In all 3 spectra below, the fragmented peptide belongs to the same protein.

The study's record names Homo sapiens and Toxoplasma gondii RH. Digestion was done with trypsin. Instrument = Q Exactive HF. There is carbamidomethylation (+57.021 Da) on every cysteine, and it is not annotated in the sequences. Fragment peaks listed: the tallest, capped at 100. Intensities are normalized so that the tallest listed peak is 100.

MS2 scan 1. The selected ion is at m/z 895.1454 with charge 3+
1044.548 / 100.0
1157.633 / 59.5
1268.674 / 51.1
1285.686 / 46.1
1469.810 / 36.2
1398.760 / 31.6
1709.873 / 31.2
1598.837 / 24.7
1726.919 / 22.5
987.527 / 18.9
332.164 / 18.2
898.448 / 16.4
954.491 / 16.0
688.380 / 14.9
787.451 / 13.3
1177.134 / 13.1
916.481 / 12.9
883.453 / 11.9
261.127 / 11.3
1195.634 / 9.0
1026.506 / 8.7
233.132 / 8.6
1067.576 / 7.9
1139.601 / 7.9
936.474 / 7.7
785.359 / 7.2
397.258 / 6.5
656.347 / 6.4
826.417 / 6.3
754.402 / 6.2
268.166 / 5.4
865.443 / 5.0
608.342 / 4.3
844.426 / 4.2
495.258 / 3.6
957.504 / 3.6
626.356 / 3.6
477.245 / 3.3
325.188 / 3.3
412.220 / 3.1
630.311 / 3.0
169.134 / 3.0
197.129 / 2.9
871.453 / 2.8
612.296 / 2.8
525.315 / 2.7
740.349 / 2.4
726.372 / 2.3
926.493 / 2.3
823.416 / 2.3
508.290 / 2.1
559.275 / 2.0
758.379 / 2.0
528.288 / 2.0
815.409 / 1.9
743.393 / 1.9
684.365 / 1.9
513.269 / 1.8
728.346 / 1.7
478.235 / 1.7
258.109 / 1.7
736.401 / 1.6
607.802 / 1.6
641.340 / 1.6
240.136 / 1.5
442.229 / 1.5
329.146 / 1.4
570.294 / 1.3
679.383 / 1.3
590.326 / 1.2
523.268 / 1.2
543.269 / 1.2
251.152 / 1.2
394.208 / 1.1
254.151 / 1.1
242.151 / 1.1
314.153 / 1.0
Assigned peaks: 1044.55 = y9; 1157.63 = y10; 1268.67 = y24²⁺; 1285.69 = y11; 1469.81 = y13; 1398.76 = y12; 1709.87 = y15-NH3; 1598.84 = y14; 1726.92 = y15; 987.53 = y8; 332.16 = b3; 688.38 = y5; 787.45 = y6; 916.48 = y7; 261.13 = b2; 233.13 = a2; 1067.58 = b11-H2O; 397.26 = y3; 656.35 = b7; 826.42 = b9-H2O; 268.17 = b3-CH4SO; 844.43 = b9; 957.50 = b10; 325.19 = APVG internal; 412.22 = PVGAS internal; 197.13 = b2-CH4SO; 525.32 = y4; 508.29 = y4-NH3; 528.29 = b5; 513.27 = PVGAST internal; 258.11 = QE internal; 442.23 = IQEA internal; 329.15 = QEA internal; 251.15 = HL internal; 254.15 = PVG internal; 242.15 = IQ internal; 314.15 = b3-H2O
Putative peptide: M(ox)IAPVGASTIQEAIQIGAEVYQHLK
Assignment confidence: secure, 99%

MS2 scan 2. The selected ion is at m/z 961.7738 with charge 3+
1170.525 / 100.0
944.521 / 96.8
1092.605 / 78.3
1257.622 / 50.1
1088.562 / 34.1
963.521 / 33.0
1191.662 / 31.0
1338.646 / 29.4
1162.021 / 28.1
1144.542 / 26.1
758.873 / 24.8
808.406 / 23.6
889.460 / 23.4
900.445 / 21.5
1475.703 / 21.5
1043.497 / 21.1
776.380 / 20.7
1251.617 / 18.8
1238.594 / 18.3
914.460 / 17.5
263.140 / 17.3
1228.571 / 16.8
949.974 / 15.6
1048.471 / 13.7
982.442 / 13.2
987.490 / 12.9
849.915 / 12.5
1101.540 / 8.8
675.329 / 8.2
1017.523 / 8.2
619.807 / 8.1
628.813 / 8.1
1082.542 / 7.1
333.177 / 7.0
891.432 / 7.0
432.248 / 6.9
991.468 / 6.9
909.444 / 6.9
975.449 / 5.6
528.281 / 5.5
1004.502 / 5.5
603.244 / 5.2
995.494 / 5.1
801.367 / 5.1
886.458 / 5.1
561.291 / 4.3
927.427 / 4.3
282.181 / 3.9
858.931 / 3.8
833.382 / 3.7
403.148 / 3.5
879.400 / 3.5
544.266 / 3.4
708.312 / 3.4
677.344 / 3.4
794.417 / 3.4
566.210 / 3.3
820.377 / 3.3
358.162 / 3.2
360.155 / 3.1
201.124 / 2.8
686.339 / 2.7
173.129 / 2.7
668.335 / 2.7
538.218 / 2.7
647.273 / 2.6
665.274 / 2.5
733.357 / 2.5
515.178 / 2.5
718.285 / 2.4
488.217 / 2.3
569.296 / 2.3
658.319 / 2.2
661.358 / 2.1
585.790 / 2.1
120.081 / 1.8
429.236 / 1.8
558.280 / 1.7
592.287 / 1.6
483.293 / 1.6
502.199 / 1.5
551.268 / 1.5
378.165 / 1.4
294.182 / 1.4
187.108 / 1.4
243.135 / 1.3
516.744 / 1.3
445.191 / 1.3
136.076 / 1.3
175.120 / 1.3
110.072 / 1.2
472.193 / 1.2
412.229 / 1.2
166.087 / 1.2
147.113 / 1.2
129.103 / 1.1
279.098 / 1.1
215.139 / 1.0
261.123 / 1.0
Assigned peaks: 1170.53 = y20²⁺; 1088.56 = y10; 1338.65 = y12; 1162.02 = b20²⁺; 889.46 = y8; 1475.70 = y13; 776.38 = y7; 1251.62 = y11; 1048.47 = y18²⁺; 982.44 = y17-NH3²⁺; 675.33 = y6; 1017.52 = y9; 333.18 = y3; 432.25 = y4; 603.24 = PFDQD internal; 561.29 = y5; 282.18 = b3-H2O; 544.27 = b5; 358.16 = IED internal; 360.16 = DPF internal; 488.22 = PFDQ internal; 120.08 = imm. F; 429.24 = b4; 187.11 = b2; 445.19 = SIED internal; 136.08 = imm. Y; 110.07 = imm. H; 147.11 = y1; 129.10 = y1-H2O
Putative peptide: VSIEDPFDQDDFHSYAQLTNEVGEK
Assignment confidence: secure, 99%

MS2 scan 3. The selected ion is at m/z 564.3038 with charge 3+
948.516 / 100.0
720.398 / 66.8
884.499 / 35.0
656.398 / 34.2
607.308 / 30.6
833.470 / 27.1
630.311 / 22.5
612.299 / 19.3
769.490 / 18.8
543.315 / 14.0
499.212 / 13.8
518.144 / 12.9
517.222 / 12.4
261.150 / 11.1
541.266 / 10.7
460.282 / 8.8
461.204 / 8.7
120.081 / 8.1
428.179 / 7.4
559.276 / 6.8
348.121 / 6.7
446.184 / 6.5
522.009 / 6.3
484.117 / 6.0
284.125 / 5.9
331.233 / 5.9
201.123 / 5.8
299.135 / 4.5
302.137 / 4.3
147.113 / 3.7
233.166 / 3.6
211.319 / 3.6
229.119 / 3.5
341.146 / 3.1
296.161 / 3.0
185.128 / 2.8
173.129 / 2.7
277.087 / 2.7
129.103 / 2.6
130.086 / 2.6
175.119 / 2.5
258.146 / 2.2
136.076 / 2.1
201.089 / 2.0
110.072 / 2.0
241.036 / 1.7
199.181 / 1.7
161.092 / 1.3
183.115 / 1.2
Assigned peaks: 948.52 = y8; 720.40 = y6; 656.40 = y6-CH4SO; 607.31 = y5; 833.47 = y7; 630.31 = b7; 612.30 = b7-H2O; 543.32 = y5-CH4SO; 541.27 = b6-H2O; 460.28 = y4; 461.20 = LM(ox)EA internal; 559.28 = b6; 348.12 = M(ox)EA internal; 284.13 = ATE-H2O internal; 331.23 = y3; 201.12 = b2; 302.14 = ATE internal; 147.11 = y1; 229.12 = LD internal; 185.13 = AL internal; 173.13 = a2; 277.09 = M(ox)E internal; 129.10 = y1-H2O; 130.09 = y1-NH3; 258.15 = b3; 201.09 = EA internal; 183.12 = b2-H2O
Putative peptide: ISGATEALDLLM(ox)EAIK
Assignment confidence: secure, 99%

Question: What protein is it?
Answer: Enolase 2 (ENO2, Q9BPL7, Toxoplasma gondii).

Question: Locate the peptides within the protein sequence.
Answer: MIAPVGASTIQEAIQIGAEVYQHLK (176-200), ISGATEALDLLMEAIK (224-239), VSIEDPFDQDDFHSYAQLTNEVGEK (300-324).

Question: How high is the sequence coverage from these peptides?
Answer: 66 of the 444 residues, or 15%.